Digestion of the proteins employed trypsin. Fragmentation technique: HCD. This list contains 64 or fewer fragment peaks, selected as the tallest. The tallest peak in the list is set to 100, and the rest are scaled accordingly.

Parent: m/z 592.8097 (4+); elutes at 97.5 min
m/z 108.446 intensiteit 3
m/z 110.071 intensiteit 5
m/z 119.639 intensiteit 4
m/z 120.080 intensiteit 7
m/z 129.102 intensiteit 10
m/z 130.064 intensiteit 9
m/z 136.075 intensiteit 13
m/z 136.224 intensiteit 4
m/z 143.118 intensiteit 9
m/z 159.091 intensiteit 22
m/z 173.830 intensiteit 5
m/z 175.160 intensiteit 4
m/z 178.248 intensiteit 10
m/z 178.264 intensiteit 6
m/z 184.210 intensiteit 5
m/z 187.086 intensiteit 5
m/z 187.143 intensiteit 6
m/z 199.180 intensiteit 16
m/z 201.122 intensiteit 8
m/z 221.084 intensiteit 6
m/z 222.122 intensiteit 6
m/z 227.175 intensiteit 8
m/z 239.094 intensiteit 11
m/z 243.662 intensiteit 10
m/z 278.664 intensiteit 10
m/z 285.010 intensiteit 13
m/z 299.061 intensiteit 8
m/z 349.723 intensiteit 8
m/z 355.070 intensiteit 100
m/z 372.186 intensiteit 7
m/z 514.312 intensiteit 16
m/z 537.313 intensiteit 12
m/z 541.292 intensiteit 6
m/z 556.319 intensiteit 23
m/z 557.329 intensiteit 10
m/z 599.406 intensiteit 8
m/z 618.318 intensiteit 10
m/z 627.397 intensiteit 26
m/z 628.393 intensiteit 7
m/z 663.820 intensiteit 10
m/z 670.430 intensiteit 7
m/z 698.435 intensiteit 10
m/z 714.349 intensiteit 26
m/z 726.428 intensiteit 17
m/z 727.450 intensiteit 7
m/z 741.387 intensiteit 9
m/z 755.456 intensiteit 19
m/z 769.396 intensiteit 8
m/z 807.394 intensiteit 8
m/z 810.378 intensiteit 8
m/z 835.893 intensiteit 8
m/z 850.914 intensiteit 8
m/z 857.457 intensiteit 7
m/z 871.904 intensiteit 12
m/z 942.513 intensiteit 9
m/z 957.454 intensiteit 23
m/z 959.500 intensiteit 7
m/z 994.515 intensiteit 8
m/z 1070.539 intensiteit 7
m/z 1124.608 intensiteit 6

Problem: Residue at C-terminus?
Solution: Arginine, i.e. R.

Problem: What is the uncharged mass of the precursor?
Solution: With 1.00728 as the proton mass, (m/z − 1.00728) × 4 = 2367.210 Da.

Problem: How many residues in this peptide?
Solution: Residue count: 21.

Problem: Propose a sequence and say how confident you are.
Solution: IRPFLAGWTNMSHMGLPQGVR
How sure: 99%
Next best: none close

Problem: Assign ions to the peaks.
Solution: 110.071 imm H | 120.080 imm F | 159.091 imm W | 278.664 y5++ | 349.723 b6++ | 514.312 b4 | 541.292 y10++ | 556.319 y5 | 599.406 a5 | 627.397 b5 | 663.820 y12++ | 698.435 b6 | 714.349 y13++ | 726.428 y7 | 755.456 b7 | 807.394 y14++ | 835.893 y15++ | 857.457 y8 | 994.515 y9

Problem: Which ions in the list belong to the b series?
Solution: b4, b5, b6 and b7.